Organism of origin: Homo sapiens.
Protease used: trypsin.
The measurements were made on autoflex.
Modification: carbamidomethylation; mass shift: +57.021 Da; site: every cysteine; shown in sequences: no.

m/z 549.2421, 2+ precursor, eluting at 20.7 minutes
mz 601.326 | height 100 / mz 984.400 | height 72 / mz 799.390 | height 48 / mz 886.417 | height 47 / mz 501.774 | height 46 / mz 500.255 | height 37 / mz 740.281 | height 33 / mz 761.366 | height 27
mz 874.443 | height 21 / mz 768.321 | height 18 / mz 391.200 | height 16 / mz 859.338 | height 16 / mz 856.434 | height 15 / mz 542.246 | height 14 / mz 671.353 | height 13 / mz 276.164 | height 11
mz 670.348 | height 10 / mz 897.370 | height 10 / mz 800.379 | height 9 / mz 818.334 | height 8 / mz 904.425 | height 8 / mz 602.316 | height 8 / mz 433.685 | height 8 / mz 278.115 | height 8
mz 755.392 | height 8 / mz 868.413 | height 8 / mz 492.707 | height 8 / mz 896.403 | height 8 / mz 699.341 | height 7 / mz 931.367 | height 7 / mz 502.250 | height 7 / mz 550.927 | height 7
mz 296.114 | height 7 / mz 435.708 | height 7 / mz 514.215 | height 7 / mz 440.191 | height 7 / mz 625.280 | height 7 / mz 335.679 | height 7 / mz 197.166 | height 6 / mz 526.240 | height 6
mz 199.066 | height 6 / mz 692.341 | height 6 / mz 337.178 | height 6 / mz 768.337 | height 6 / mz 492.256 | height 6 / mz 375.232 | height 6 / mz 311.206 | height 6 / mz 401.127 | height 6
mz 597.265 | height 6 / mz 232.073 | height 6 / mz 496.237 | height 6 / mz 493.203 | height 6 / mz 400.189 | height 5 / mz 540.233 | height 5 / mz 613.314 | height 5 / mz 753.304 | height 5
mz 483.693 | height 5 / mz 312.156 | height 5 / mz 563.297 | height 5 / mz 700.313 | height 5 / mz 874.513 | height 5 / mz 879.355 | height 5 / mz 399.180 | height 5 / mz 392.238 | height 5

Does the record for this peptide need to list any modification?
Yes, the following: phosphorylation on S4.

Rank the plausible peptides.
ISES[Phospho]PEVTR
How sure: high, 99%

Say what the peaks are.
y5 601.326
y8 984.400
y7-H3PO4 799.390
y8-H3PO4 886.417
prec-H3PO4++ 500.255
y2 276.164
y6-H3PO4 670.348
y7 897.370
y8++ 492.707
y7-H2O++ 440.191
b6-H3PO4 625.280
y6-H3PO4++ 335.679
y6 768.337
y3 375.232
b5-H3PO4 496.237
prec-H2O++ 540.233
y8-H2O++ 483.693
b3-H2O 312.156
y7-H2O 879.355
b4-H3PO4 399.180